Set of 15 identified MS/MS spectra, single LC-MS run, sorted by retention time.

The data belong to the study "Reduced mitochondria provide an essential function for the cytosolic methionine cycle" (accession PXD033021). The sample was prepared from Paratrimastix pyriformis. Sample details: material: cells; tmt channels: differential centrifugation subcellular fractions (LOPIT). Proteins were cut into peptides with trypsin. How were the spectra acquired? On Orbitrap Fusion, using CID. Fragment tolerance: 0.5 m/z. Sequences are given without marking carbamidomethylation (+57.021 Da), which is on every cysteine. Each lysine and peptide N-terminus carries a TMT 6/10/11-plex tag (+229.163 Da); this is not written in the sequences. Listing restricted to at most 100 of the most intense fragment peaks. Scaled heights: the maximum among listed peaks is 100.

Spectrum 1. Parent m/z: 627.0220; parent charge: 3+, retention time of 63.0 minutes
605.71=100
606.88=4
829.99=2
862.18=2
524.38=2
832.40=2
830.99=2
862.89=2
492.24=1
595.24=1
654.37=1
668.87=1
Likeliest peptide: ALEM[Oxidation]KPYPTQAR
Reliability: highly likely
Matched intensity: 0%
Assignments: none

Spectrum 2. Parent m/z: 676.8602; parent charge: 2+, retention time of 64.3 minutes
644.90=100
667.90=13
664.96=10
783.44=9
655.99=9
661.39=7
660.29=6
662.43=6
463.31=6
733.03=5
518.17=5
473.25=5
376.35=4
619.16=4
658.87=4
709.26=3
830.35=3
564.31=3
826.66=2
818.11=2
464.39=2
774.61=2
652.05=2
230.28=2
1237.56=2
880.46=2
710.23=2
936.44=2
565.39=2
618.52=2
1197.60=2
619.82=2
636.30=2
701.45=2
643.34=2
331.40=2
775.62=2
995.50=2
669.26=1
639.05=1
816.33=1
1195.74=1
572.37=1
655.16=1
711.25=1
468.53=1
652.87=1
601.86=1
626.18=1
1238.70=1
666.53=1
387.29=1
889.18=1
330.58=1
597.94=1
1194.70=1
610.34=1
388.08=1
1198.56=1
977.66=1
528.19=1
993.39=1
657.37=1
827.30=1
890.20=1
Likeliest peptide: QDVEEM[Oxidation]K
Reliability: highly likely
Matched intensity: 10%
Assignments:
376.35 y1+
880.46 y5+
473.25 b2+
830.35 b5+
667.90 precursor-H2O++

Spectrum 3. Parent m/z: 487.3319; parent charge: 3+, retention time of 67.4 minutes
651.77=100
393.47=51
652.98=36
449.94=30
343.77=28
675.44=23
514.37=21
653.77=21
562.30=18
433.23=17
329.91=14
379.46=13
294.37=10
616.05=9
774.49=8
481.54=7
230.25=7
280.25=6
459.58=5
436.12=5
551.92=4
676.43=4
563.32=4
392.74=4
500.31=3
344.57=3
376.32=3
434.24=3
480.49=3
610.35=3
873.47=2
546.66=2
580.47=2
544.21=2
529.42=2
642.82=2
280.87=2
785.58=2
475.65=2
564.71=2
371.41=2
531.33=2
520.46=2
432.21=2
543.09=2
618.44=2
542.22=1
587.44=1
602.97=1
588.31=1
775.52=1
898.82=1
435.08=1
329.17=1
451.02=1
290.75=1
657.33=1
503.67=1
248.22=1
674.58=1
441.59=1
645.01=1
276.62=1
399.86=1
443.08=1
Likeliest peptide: KVVLEGK
Reliability: almost certain
Matched intensity: 45%
Protein's organism: Paratrimastix pyriformis
Assignments:
376.32 y1+
433.23 y2+
562.30 y3+
675.44 y4+
774.49 y5+
873.47 y6+
294.37 b1++
343.77 b2++
393.47 b3++
449.94 b4++
514.37 b5++
481.54 precursor-H2O+++
434.24 y2+ iso1
563.32 y3+ iso1
676.43 y4+ iso1
775.52 y5+ iso1

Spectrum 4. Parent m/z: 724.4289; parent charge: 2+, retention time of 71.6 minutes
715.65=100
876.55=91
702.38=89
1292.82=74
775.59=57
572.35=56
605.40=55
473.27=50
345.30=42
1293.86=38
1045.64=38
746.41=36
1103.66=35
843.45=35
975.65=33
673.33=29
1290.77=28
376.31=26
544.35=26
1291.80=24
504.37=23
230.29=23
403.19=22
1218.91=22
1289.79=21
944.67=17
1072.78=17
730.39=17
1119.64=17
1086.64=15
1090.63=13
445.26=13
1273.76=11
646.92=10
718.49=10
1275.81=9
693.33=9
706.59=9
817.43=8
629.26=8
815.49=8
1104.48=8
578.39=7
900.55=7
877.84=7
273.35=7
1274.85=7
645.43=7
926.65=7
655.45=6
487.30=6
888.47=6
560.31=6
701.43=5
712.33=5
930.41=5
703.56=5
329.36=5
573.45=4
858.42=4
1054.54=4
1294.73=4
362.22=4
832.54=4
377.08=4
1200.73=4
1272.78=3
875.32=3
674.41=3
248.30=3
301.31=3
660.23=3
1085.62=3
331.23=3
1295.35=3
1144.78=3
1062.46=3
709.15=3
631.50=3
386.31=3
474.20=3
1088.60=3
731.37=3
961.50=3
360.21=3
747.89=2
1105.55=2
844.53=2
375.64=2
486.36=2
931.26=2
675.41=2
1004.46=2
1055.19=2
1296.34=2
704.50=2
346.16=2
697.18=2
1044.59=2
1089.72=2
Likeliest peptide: DQVTGLTQK
Reliability: almost certain
Matched intensity: 54%
Protein's organism: Paratrimastix pyriformis
Assignments:
376.31 y1+
504.37 y2+
605.40 y3+
718.49 y4+
775.59 y5+
876.55 y6+
975.65 y7+
1103.66 y8+
345.30 b1+
473.27 b2+
572.35 b3+
673.33 b4+
730.39 b5+
843.45 b6+
944.67 b7+
486.36 y2-H2O+
487.30 y2-NH3+
701.43 y4-NH3+
1085.62 y8-H2O+
1086.64 y8-NH3+
655.45 b4-H2O+
712.33 b5-H2O+
1054.54 b8-H2O+
445.26 a2+
544.35 a3+
645.43 a4+
815.49 a6+
1044.59 a8+
715.65 precursor-H2O++
474.20 b2+ iso1
573.45 b3+ iso1
674.41 b4+ iso1
731.37 b5+ iso1
844.53 b6+ iso1
1104.48 y8+ iso1

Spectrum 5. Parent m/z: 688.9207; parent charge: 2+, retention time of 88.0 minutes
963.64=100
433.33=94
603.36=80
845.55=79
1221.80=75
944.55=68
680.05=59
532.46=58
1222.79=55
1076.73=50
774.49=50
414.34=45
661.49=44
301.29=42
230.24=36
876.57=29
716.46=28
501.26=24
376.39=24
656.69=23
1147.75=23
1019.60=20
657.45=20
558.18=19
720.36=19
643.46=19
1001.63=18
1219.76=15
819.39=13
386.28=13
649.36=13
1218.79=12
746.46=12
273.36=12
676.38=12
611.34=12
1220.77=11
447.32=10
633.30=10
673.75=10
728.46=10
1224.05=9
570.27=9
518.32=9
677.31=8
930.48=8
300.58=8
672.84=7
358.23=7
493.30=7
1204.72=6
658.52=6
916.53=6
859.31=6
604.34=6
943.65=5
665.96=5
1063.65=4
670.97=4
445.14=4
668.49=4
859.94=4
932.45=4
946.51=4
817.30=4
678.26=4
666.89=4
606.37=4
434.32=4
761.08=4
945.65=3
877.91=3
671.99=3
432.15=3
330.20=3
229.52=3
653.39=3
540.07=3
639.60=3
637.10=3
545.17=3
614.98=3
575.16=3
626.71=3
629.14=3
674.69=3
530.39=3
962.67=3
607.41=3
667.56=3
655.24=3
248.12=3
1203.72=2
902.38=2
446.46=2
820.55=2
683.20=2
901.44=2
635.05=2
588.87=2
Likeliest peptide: AISCIAVGK
Reliability: almost certain
Matched intensity: 59%
Protein's organism: Paratrimastix pyriformis
Assignments:
376.39 y1+
433.33 y2+
532.46 y3+
603.36 y4+
716.46 y5+
876.57 y6+
963.64 y7+
1076.73 y8+
301.29 b1+
414.34 b2+
501.26 b3+
661.49 b4+
774.49 b5+
845.55 b6+
944.55 b7+
1001.63 b8+
643.46 b4-H2O+
273.36 a1+
386.28 a2+
746.46 a5+
680.05 precursor-H2O++
434.32 y2+ iso1
604.34 y4+ iso1

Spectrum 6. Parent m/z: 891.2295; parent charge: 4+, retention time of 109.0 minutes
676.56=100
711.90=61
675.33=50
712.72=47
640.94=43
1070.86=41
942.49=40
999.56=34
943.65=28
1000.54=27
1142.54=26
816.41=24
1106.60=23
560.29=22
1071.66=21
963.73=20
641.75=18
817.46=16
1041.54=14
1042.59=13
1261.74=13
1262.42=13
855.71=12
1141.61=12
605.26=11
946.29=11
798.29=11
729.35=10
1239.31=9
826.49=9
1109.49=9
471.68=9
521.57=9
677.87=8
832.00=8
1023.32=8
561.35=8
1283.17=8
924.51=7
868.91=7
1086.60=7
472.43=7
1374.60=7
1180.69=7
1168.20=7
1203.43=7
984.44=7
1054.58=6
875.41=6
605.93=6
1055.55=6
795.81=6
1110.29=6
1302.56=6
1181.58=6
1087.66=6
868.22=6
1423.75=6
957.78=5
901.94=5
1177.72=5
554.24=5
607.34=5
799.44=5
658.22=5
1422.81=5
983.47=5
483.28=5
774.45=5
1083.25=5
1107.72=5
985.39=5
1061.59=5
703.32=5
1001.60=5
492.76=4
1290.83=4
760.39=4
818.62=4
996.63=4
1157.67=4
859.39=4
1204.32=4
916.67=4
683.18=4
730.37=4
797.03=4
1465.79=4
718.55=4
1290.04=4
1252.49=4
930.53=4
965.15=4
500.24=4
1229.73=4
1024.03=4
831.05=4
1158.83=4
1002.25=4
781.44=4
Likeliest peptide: SAAAQASPAGPAAAAPAASAATATAVAASGPAVDPSK
Reliability: highly likely
Matched intensity: 54%
Protein's organism: Paratrimastix pyriformis
Assignments:
560.29 y3+
675.33 y4+
774.45 y5+
942.49 y7+
471.68 y7++
999.56 y8+
1086.60 y9+
1157.67 y10+
1070.86 y22++
1141.61 y24++
729.35 b6+
816.41 b7+
984.44 b9+
1041.54 b10+
605.26 b12++
640.94 b13++
676.56 b14++
1422.81 b15+
711.90 b15++
946.29 b21++
924.51 y7-H2O+
1109.49 b25-H2O++ or b25-NH3++
561.35 y3+ iso1
730.37 b6+ iso1
817.46 b7+ iso1
943.65 y7+ iso1
985.39 b9+ iso1
1000.54 y8+ iso1
1087.66 y9+ iso1
1158.83 y10+ iso1
1423.75 b15+ iso1

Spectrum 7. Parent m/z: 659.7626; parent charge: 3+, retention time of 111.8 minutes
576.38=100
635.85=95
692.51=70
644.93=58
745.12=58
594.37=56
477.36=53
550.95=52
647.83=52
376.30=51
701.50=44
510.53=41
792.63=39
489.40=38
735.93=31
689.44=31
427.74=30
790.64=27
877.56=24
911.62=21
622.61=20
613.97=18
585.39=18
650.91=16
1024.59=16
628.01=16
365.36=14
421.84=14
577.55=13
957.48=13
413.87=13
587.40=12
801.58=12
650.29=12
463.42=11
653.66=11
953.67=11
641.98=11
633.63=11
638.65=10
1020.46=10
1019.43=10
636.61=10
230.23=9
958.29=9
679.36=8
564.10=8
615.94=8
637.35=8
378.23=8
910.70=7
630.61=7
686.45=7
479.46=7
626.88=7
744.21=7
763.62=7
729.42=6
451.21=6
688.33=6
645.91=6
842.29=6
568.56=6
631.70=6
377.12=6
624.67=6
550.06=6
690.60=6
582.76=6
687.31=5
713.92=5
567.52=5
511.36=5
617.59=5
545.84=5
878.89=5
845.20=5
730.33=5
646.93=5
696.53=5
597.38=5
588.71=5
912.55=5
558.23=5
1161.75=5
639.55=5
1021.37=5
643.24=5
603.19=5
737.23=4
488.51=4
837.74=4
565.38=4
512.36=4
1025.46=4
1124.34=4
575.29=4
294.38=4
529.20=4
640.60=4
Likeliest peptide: KPAVVFSTLSLK
Reliability: almost certain
Matched intensity: 58%
Protein's organism: Paratrimastix pyriformis
Assignments:
376.30 y1+
489.40 y2+
576.38 y3+
689.44 y4+
790.64 y5+
877.56 y6+
1024.59 y7+
647.83 y10++
587.40 b1+
427.74 b4++
953.67 b5+
477.36 b5++
550.95 b6++
594.37 b7++
644.93 b8++
701.50 b9++
745.12 b10++
801.58 b11++
638.65 y10-H2O++
585.39 b7-H2O++
692.51 b9-H2O++
735.93 b10-H2O++
792.63 b11-H2O++
377.12 y1+ iso1
577.55 y3+ iso1
690.60 y4+ iso1
1025.46 y7+ iso1

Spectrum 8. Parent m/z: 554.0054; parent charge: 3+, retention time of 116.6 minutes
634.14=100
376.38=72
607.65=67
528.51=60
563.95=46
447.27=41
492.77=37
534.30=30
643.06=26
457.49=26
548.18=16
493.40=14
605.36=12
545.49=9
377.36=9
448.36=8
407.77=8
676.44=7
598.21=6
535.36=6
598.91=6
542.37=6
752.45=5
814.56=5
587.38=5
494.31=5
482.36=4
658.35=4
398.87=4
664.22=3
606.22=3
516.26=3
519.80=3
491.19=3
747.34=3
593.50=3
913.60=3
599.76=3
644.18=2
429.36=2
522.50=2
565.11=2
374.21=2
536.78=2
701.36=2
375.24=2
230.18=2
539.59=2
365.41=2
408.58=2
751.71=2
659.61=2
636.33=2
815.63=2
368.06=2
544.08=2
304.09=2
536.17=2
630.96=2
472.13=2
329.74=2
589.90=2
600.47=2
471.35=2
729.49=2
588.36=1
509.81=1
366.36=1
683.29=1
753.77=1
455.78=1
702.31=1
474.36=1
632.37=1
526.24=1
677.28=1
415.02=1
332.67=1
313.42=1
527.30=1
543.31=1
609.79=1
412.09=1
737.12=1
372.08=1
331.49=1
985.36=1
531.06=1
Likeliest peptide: AAVETLVAAASAK
Reliability: almost certain
Matched intensity: 81%
Protein's organism: Paratrimastix pyriformis
Assignments:
376.38 y1+
447.27 y2+
534.30 y3+
605.36 y4+
676.44 y5+
374.21 y6++
701.36 b5+
814.56 b6+
407.77 b6++
913.60 b7+
457.49 b7++
492.77 b8++
528.51 b9++
563.95 b10++
607.65 b11++
643.06 b12++
429.36 y2-H2O+
516.26 y3-H2O+
587.38 y4-H2O+
658.35 y5-H2O+
398.87 b6-H2O++
634.14 b12-H2O++
548.18 precursor-H2O+++
377.36 y1+ iso1
448.36 y2+ iso1
535.36 y3+ iso1
588.36 y4-H2O+ iso1
606.22 y4+ iso1
677.28 y5+ iso1
815.63 b6+ iso1

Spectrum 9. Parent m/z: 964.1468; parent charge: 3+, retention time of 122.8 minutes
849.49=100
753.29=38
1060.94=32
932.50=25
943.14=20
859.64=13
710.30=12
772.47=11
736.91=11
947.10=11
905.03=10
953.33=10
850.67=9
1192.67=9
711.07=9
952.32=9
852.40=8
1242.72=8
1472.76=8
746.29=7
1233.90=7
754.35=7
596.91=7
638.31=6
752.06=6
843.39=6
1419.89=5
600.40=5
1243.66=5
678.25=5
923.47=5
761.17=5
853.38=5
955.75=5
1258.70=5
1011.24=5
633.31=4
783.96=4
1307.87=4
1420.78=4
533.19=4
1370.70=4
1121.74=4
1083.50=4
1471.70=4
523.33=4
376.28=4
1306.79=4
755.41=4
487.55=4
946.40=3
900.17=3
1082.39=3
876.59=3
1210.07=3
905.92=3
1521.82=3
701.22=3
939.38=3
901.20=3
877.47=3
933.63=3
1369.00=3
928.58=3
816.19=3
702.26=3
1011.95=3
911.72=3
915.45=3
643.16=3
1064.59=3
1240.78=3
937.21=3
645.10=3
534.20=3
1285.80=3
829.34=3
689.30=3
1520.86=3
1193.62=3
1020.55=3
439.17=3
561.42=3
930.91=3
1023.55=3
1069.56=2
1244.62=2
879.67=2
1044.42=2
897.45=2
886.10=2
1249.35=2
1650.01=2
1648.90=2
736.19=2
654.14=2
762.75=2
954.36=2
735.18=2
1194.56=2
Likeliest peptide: SGLLTAADYANLTQCETVDDM[Oxidation]K
Reliability: almost certain
Matched intensity: 45%
Protein's organism: Paratrimastix pyriformis
Assignments:
376.28 y1+
523.33 y2+
638.31 y3+
753.29 y4+
852.40 y5+
953.33 y6+
1370.70 y9+
1471.70 y10+
849.49 y12++
600.40 b4+
772.47 b6+
1192.67 b10+
1306.79 b11+
1419.89 b12+
710.30 b12++
1520.86 b13+
1648.90 b14+
905.03 b15++
1069.56 b18++
1060.94 b18-H2O++
853.38 y5+ iso1
954.36 y6+ iso1
1193.62 b10+ iso1
1420.78 b12+ iso1
1650.01 b14+ iso1

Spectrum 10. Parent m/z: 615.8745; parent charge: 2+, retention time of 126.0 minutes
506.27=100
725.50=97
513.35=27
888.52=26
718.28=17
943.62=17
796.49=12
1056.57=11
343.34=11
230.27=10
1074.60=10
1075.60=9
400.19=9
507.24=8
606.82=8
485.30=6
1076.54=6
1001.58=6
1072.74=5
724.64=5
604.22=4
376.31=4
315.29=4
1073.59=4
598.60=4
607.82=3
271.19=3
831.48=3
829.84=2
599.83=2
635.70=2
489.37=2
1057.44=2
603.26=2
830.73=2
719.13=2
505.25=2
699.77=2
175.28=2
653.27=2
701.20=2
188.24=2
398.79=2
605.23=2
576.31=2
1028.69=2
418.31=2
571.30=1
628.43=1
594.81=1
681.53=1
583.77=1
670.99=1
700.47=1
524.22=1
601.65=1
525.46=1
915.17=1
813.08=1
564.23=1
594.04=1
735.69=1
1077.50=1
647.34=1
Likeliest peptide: LGLPDAFLR
Reliability: almost certain
Matched intensity: 77%
Protein's organism: Paratrimastix pyriformis
Assignments:
506.27 y4+
718.28 y6+
831.48 y7+
888.52 y8+
343.34 b1+
400.19 b2+
513.35 b3+
725.50 b5+
796.49 b6+
943.62 b7+
1056.57 b8+
271.19 y2-NH3+
489.37 y4-NH3+
603.26 y5-H2O+
604.22 y5-NH3+
315.29 a1+
485.30 a3+
606.82 precursor-H2O++
507.24 y4+ iso1
605.23 y5-NH3+ iso1
719.13 y6+ iso1
1057.44 b8+ iso1

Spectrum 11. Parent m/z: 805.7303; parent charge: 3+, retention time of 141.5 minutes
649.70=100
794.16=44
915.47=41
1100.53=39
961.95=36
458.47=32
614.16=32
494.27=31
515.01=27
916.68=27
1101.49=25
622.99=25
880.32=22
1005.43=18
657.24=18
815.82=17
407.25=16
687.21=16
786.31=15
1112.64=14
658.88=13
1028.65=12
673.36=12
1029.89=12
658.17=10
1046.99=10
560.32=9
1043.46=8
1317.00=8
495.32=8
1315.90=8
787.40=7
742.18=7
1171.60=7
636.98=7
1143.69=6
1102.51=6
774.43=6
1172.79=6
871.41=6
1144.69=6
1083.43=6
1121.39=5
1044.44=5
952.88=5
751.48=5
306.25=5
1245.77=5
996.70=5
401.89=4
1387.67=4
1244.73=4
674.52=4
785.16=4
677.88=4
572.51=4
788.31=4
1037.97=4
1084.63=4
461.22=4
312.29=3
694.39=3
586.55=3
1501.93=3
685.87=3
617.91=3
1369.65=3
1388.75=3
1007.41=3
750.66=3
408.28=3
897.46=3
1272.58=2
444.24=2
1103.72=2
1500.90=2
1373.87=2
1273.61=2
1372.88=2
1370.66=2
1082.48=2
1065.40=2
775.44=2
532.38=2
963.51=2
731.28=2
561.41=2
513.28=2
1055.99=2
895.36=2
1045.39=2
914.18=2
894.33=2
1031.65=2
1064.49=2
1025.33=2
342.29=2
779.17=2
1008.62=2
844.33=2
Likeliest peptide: ACVLEILDTAGQEEYSTMR
Reliability: almost certain
Matched intensity: 73%
Protein's organism: Paratrimastix pyriformis
Assignments:
306.25 y2+
407.25 y3+
494.27 y4+
657.24 y5+
786.31 y6+
1043.46 y8+
1100.53 y9+
1171.60 y10+
586.55 y10++
1272.58 y11+
636.98 y11++
1387.67 y12+
694.39 y12++
461.22 b2+
560.32 b3+
673.36 b4+
1028.65 b7+
515.01 b7++
1143.69 b8+
1244.73 b9+
622.99 b9++
1315.90 b10+
1372.88 b11+
687.21 b11++
1500.90 b12+
815.82 b13++
880.32 b14++
961.95 b15++
1005.43 b16++
614.16 b9-H2O++
649.70 b10-H2O++
532.38 a3+
458.47 y7++ or b6++
915.47 y7+ or b6+
1046.99 b17-H2O++ or b17-NH3++
408.28 y3+ iso1
495.32 y4+ iso1
561.41 b3+ iso1
658.17 y5+ iso1
674.52 b4+ iso1
787.40 y6+ iso1
1044.44 y8+ iso1
1101.49 y9+ iso1
1144.69 b8+ iso1
1172.79 y10+ iso1
1273.61 y11+ iso1
1317.00 b10+ iso1
1373.87 b11+ iso1
1388.75 y12+ iso1

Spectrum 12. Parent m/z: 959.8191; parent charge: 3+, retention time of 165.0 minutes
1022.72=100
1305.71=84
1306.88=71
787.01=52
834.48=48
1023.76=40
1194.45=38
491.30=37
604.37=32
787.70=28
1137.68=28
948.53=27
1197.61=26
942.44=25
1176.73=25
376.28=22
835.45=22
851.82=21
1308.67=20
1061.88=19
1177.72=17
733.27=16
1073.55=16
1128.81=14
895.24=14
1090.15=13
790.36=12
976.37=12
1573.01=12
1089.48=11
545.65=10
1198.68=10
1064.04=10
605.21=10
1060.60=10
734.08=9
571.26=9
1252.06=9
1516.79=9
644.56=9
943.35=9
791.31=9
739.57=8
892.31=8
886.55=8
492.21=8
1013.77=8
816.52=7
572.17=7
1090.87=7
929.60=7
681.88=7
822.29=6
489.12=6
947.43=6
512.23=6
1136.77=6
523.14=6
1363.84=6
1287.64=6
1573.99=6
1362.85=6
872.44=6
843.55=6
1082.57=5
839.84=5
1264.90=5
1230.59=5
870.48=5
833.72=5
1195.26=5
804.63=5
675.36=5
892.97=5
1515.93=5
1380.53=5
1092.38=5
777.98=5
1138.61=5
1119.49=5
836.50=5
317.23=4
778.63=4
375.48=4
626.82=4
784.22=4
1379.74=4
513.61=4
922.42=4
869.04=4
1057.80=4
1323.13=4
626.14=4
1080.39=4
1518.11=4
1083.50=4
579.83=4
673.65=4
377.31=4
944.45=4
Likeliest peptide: SPCTDWLSEPLWDNITELDK
Reliability: almost certain
Matched intensity: 63%
Protein's organism: Paratrimastix pyriformis
Assignments:
376.28 y1+
491.30 y2+
604.37 y3+
733.27 y4+
834.48 y5+
947.43 y6+
1176.73 y8+
1362.85 y9+
681.88 y9++
1573.01 y11+
787.01 y11++
895.24 y13++
317.23 b1+
675.36 b4+
790.36 b5+
976.37 b6+
1089.48 b7+
1305.71 b9+
1515.93 b11+
1022.72 b15++
1137.68 b17++
1194.45 b18++
1252.06 b19++
816.52 y5-H2O+
929.60 y6-H2O+
1287.64 b9-H2O+
1013.77 b15-H2O++
1064.04 b16-H2O++
1128.81 b17-H2O++
948.53 a6+
851.82 y12++ or b12++
377.31 y1+ iso1
492.21 y2+ iso1
605.21 y3+ iso1
734.08 y4+ iso1
835.45 y5+ iso1
1177.72 y8+ iso1
1306.88 b9+ iso1
1363.84 y9+ iso1
1573.99 y11+ iso1

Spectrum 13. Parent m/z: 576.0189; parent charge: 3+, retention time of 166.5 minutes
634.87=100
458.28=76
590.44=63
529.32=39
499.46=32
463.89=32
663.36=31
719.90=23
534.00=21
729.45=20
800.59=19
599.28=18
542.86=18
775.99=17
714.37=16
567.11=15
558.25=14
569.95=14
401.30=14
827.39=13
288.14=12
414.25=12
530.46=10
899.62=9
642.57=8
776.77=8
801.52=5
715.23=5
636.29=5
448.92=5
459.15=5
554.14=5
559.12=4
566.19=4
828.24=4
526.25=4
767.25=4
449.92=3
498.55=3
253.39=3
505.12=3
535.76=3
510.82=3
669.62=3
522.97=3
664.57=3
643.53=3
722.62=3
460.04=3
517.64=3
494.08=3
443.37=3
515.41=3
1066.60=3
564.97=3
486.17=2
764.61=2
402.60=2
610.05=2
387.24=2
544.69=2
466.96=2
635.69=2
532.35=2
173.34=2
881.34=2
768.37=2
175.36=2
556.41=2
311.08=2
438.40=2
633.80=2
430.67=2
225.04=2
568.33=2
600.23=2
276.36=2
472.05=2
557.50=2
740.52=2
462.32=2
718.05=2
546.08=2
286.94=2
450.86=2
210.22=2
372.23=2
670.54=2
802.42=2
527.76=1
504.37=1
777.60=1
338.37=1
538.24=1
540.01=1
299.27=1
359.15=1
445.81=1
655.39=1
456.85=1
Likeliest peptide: ALGDAGLVASLAGLLR
Reliability: almost certain
Matched intensity: 77%
Protein's organism: Paratrimastix pyriformis
Assignments:
288.14 y2+
401.30 y3+
458.28 y4+
529.32 y5+
642.57 y6+
729.45 y7+
800.59 y8+
899.62 y9+
414.25 b2+
714.37 b6+
827.39 b7+
463.89 b8++
499.46 b9++
542.86 b10++
599.28 b11++
634.87 b12++
663.36 b13++
719.90 b14++
1066.60 b10-H2O+
534.00 b10-H2O++
590.44 b11-H2O++
443.37 a3+
558.25 a4+
569.95 precursor-H2O+++
459.15 y4+ iso1
530.46 y5+ iso1
643.53 y6+ iso1
715.23 b6+ iso1
801.52 y8+ iso1
828.24 b7+ iso1

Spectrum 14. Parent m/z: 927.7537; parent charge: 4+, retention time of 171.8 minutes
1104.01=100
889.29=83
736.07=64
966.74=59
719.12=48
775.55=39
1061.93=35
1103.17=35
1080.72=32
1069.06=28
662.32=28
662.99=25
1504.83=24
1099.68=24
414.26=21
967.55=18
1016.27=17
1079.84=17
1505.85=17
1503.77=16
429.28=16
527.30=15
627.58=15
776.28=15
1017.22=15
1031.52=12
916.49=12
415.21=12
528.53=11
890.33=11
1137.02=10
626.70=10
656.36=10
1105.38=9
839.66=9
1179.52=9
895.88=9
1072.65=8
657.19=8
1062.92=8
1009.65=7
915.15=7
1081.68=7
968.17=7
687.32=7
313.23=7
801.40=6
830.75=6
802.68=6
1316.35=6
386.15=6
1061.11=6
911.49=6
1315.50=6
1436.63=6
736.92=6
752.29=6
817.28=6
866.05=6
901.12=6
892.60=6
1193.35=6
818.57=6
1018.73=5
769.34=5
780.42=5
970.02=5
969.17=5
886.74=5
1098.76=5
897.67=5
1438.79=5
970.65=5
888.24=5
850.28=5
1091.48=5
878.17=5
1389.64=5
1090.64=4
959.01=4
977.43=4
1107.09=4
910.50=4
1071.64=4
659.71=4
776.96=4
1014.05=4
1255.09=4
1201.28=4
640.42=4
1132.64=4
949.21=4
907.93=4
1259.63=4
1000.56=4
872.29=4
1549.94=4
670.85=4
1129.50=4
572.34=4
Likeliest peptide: FM[Oxidation]PFQINEALLQVAKPDVIFMNCLPAAR
Reliability: highly likely
Matched intensity: 34%
Protein's organism: Paratrimastix pyriformis
Assignments:
414.26 y4+
527.30 y5+
687.32 y6+
801.40 y7+
1503.77 y13+
966.74 y15++
1016.27 y16++
1137.02 y18++
1193.35 y19++
1009.65 b6+
662.32 b9++
1436.63 b10+
719.12 b10++
1549.94 b11+
775.55 b11++
839.66 b12++
889.29 b13++
1103.17 b15++
1315.50 b19++
1389.64 y12-NH3+

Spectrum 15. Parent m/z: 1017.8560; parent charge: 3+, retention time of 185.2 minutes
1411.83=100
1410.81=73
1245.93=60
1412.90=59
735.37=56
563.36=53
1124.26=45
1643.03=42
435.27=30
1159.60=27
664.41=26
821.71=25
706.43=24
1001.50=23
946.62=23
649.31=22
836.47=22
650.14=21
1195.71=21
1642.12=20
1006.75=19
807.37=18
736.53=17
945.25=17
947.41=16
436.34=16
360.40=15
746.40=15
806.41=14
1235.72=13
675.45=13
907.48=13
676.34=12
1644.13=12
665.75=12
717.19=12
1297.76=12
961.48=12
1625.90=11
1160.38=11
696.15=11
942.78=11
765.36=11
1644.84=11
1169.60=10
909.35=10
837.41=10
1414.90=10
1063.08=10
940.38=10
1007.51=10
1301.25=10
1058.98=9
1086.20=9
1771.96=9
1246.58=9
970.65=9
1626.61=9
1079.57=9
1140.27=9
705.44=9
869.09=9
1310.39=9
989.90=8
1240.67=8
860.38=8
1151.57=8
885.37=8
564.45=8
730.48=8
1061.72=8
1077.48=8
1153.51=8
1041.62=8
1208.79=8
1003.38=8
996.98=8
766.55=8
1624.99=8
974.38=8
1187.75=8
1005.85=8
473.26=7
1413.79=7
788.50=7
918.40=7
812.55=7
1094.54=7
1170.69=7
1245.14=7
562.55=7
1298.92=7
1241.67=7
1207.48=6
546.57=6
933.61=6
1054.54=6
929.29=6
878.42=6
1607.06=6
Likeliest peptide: FGQLAAEMYGIPVYLYEAAATQPYR
Reliability: almost certain
Matched intensity: 33%
Protein's organism: Paratrimastix pyriformis
Assignments:
435.27 y3+
563.36 y4+
664.41 y5+
735.37 y6+
806.41 y7+
1169.60 y10+
821.71 y14++
1153.51 y20++
1245.93 y22++
562.55 b3+
675.45 b4+
946.62 b7+
1077.48 b8+
1240.67 b9+
1297.76 b10+
1410.81 b11+
1607.06 b13+
1245.14 b21++
788.50 y7-H2O+
1151.57 y10-H2O+
812.55 y14-H2O++
564.45 y4+ iso1
736.53 y6+ iso1
1170.69 y10+ iso1
1241.67 b9+ iso1
1298.92 b10+ iso1